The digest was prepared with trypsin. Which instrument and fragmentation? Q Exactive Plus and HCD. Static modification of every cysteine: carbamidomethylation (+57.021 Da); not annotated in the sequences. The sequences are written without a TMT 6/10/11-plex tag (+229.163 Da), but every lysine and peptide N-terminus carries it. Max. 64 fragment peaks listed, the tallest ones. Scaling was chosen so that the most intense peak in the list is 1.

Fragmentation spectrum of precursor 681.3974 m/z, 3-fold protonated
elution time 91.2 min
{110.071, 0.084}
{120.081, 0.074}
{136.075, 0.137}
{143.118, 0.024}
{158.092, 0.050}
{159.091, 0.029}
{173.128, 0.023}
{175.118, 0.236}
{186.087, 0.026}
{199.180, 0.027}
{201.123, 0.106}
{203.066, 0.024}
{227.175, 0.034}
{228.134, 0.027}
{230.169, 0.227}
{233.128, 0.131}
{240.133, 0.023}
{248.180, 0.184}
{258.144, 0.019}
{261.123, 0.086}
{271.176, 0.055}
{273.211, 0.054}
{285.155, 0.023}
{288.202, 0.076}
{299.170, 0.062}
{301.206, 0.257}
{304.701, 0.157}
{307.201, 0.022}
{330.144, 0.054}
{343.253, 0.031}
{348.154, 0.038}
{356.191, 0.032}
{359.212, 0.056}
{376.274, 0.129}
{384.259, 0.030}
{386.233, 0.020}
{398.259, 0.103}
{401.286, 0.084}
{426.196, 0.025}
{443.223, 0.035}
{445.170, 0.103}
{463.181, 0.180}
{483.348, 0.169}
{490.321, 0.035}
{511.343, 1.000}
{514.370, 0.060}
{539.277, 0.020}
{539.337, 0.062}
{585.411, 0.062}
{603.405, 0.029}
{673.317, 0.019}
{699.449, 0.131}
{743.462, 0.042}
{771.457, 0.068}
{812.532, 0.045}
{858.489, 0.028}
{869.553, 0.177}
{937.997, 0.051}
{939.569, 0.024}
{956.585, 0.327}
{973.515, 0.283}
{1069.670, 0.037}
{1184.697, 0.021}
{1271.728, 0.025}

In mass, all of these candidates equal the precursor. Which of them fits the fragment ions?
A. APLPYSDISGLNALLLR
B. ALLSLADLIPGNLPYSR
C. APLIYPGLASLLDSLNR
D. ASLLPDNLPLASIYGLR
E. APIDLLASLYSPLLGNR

A fits best. For the b and y ions, the match counts are 18 for A, 2 for B, 4 for C, 3 for D and 4 for E.

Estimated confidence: firm
Fragment annotation:
| m/z | ion |
|---|---|
| 136.075 | imm Y |
| 158.092 | y1-17 |
| 173.128 | internal IS-28 |
| 175.118 | y1 |
| 186.087 | internal NA |
| 199.180 | internal LL-28 |
| 201.123 | internal IS |
| 203.066 | internal SD |
| 227.175 | internal LL |
| 228.134 | internal LN |
| 230.169 | whole tag |
| 233.128 | internal PY-28 |
| 240.133 | internal ISG-18 |
| 258.144 | internal ISG |
| 261.123 | internal PY |
| 271.176 | y2-17 |
| 273.211 | a1 |
| 285.155 | internal GLN |
| 288.202 | y2 |
| 299.170 | internal LNA |
| 301.206 | b1 |
| 330.144 | internal PYS-18 |
| 348.154 | internal PYS |
| 356.191 | internal GLNA |
| 384.259 | y3-17 |
| 398.259 | b2 |
| 401.286 | y3 |
| 463.181 | internal PYSD |
| 483.348 | a3 |
| 511.343 | b3 |
| 514.370 | y4 |
| 585.411 | y5 |
| 673.317 | internal PLPYSD |
| 699.449 | y6 |
| 743.462 | a5 |
| 771.457 | b5 |
| 812.532 | y7 |
| 858.489 | b6 |
| 869.553 | y8 |
| 956.585 | y9 |
| 973.515 | b7 |
| 1069.670 | y10 |
| 1184.697 | y11 |
| 1271.728 | y12 |